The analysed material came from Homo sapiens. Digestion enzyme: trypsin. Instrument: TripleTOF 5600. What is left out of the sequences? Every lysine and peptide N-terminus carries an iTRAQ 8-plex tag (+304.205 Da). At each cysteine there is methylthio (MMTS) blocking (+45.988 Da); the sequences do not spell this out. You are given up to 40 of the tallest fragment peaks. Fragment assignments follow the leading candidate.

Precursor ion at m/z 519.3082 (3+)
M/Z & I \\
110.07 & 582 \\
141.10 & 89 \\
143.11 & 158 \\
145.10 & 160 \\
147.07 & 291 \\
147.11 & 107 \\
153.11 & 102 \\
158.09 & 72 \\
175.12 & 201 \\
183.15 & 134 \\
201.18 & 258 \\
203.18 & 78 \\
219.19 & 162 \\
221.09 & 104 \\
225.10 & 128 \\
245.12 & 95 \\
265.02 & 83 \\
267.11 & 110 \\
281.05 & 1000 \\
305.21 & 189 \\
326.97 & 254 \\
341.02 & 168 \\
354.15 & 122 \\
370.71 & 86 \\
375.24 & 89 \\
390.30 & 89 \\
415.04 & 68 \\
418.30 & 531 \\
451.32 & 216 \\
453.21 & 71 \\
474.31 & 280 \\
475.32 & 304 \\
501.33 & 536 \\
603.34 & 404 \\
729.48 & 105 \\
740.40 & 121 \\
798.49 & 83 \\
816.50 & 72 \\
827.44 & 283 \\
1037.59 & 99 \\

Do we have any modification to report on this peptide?
The answer is no.

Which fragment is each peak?
110.07 = Imm-H | 501.33 = b2-H2O | 418.30 = b1 | 603.34 = y5 | 827.44 = y7 | 474.31 = y4 | 175.12 = y1 | 305.21 = tag ion | 225.10 = int SH | 740.40 = y6 | 729.48 = b4 | 1037.59 = y9 | 245.12 = y2-NH3 | 375.24 = y3 | 390.30 = a1 | 798.49 = b5-H2O | 158.09 = y1-NH3 | 816.50 = b5 | 453.21 = int SHEV

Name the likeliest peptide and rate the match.
LTPLSHEVISR (firm)

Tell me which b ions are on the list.
b1, b4 and b5.

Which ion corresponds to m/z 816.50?
That's b5 at m/z 816.50, in other words the first 5 residues (LTPLS), charge 1+.